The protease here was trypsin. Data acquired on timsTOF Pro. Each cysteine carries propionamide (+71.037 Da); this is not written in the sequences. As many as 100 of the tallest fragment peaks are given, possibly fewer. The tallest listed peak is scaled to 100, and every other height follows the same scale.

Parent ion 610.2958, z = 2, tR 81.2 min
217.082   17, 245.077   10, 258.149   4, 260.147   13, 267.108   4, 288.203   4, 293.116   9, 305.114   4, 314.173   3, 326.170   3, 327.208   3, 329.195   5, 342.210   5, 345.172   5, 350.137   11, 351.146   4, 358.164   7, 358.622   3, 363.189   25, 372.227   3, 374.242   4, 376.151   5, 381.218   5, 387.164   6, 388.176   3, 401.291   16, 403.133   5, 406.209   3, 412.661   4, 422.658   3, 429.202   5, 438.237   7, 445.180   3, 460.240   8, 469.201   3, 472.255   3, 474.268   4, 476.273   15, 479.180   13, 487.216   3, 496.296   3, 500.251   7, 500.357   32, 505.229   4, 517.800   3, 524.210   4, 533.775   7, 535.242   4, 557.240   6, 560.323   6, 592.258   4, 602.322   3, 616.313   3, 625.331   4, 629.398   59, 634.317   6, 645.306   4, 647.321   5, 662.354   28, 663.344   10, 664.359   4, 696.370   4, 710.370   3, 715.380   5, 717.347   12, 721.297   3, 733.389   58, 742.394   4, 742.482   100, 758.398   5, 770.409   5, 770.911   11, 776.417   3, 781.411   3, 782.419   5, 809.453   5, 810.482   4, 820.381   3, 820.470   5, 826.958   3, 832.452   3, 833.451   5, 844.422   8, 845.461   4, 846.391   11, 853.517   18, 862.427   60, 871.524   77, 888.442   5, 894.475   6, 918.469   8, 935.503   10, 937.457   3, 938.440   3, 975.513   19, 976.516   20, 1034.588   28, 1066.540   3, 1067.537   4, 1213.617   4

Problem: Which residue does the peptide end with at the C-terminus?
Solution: Residue: lysine (K).

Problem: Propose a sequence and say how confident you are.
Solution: DEIEAWISEK
Confidence: near certain, 99%

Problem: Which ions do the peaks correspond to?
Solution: y7 at 862.43, y6 at 733.39, y5 at 662.35, y3 at 363.19, y8 isotope at 976.52, y8 at 975.51, a2 at 217.08, y4 at 476.27, b2 at 245.08, y7-H2O at 844.42, b3 at 358.16, int IEAW at 500.25, int EAW at 387.16, y3-H2O at 345.17, y6-H2O at 715.38, y2-H2O at 258.15, b4-H2O at 469.20, int IEA at 314.17